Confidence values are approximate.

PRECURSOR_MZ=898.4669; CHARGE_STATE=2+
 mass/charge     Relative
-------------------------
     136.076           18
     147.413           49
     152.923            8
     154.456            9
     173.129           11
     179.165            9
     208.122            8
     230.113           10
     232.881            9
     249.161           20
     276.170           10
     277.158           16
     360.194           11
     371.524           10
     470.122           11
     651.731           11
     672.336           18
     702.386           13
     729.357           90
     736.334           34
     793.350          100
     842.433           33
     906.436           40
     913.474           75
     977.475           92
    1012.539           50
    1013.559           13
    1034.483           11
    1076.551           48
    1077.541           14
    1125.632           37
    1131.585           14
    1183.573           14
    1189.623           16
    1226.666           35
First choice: YLTQTLVAIGPSM[Oxidation]ETR (prob. 99%)
Modified residues: oxidation on M13; Monoisotopic mass: 1794.9186 Da; Error: +0.4 ppm; Matched intensity: 71%; Bond coverage: 8 of 15; Precursor neutral mass: 1794.919 Da
Matched peaks: 136.08 imm Y; 230.11 internal TQ; 249.16 a2; 276.17 y2; 277.16 b2; 360.19 b3-H2O; 672.34 y6-CH4SO; 702.39 b6-H2O; 729.36 y7-CH4SO; 736.33 y6; 793.35 y7; 906.44 y8; 913.47 y9-CH4SO; 977.48 y9; 1076.55 y10; 1125.63 y11-CH4SO; 1189.62 y11; 1226.67 b12-H2O

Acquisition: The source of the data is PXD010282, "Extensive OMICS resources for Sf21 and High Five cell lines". Species in the dataset: Spodoptera frugiperda and Trichoplusia ni. Conditions of this sample: strain: High Five; material: cells; extract: tryptic peptides, high pH reversed-phase prefractionated; method: MaxQuant Andromeda peak list, HCD FTMS. Proteins were digested with trypsin. Note that fragments of known charge are reported as if singly charged.